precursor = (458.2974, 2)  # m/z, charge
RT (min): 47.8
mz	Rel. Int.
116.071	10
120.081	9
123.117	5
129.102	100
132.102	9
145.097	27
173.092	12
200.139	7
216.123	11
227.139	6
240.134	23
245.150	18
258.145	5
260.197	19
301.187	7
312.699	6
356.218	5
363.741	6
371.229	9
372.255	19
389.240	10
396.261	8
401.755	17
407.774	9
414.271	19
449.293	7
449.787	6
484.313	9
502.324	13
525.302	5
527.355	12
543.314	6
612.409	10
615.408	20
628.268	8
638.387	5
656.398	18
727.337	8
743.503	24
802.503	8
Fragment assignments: 132.102 y(1), 145.097 a(2), 173.092 b(2), 200.139 int AK, 240.134 int EK-H2O, 258.145 int EK, 260.197 y(2), 301.187 b(3), 356.218 int LIE, 363.741 y(6)-NH3++, 371.229 y(3)-H2O, 372.255 y(6)++, 389.240 y(3), 396.261 b(4)-H2O, 407.774 y(7)++, 414.271 b(4), 449.293 prec-H2O++, 449.787 prec-NH3++, 484.313 y(4)-H2O, 502.324 y(4), 527.355 b(5), 615.408 y(5), 638.387 b(6)-H2O, 656.398 b(6), 743.503 y(6)
Best candidate: TAKLIEKL
Confidence: 0.99
Modifications: none | Formula: C42H78N10O12 | Error: +0.2 ppm | Matched intensity: 58% | Bond coverage: 7 of 7 | Source protein: Elongation factor 2 (EEF2, P13639) | Protein positions: 312-319

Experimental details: Source species: Homo sapiens. Experimental condition: extract: HLA-I bound peptides (immunoprecipitation). Enzyme: none (no digestion step). Recorded with HCD fragmentation (instrument: Orbitrap Fusion Lumos).